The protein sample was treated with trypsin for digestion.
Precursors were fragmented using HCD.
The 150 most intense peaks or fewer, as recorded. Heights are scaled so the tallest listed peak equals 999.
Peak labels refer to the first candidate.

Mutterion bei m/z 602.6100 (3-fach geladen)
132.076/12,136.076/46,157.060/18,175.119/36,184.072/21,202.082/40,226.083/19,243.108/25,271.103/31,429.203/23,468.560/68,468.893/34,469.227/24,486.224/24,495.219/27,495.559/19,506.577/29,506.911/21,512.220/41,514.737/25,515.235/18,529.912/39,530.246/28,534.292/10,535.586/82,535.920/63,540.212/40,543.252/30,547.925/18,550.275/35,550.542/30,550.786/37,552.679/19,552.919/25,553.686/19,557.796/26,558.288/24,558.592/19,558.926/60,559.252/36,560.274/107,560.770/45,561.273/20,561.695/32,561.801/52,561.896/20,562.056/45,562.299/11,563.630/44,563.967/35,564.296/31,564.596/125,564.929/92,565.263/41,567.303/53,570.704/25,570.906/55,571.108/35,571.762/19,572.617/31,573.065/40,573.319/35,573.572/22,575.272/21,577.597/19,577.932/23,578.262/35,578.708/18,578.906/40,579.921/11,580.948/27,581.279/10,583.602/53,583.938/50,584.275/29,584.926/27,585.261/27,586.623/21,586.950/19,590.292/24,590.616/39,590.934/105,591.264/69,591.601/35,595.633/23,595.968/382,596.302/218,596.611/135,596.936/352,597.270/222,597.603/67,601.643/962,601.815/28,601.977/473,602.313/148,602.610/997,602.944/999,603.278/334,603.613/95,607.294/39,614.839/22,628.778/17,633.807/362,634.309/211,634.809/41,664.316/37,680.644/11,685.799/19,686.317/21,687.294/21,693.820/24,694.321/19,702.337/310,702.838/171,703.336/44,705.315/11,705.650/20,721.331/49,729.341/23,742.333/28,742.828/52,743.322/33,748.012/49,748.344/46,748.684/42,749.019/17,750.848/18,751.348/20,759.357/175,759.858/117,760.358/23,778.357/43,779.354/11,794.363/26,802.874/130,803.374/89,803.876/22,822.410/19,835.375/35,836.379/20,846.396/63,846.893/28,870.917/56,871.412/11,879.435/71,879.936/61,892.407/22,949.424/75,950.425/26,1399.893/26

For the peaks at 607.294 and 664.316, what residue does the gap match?
The observed gap, 57.022, agrees with the residue mass of glycine (G), 57.021.

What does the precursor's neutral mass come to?
Using (m/z − 1.00728) × 3, the mass is 1804.808 Da.

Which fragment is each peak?
y1 = 175.12, y5 = 550.28, y6 = 607.29, y7 = 664.32, y8 = 721.33, y9 = 778.36, y10 = 835.38, y11 = 892.41, y12 = 949.42, y13^2 = 560.27, y14^2 = 633.81, y15^2 = 702.34, y16^2 = 759.36, y17^2 = 802.87, y17^3 = 535.59, y18^2 = 846.40, y18^3 = 564.60, y19^3 = 583.60, b3 = 202.08, b6 = 540.21, b7 = 687.29, b8^2 = 429.20, b10^2 = 486.22, b11^2 = 514.74, b12^2 = 543.25, b13^2 = 571.76, b15^2 = 628.78, b17^2 = 685.80, b18^2 = 742.83, y15-NH3^2 = 693.82, y16-NH3^2 = 750.85, y17-NH3^2 = 794.36, b3-H2O = 184.07, b4-H2O = 271.10, a6 = 512.22, precursor-H2O^3 = 596.61, precursor-NH3^3 = 596.94, precursor^3 = 602.61, b11^2+i = 515.24, y17^3+i = 535.92, y13^2+i = 560.77, y13^2+2i = 561.27, y18^3+i = 564.93, y18^3+2i = 565.26, y19^3+i = 583.94, y19^3+2i = 584.28, precursor-NH3^3+i = 597.27, precursor-NH3^3+2i = 597.60, precursor^3+i = 602.94, precursor^3+2i = 603.28, precursor^3+3i = 603.61, y14^2+i = 634.31, y14^2+2i = 634.81, y15-NH3^2+i = 694.32, y15^2+i = 702.84, y15^2+2i = 703.34, y16-NH3^2+i = 751.35, y16^2+i = 759.86, y16^2+2i = 760.36, y9+i = 779.35, y17^2+i = 803.37, y17^2+2i = 803.88, y10+i = 836.38, y18^2+i = 846.89, y12+i = 950.43

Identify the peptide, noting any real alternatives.
- GGSSNHFR[Methyl]GGGGGGGGGNFR (confidence 99%)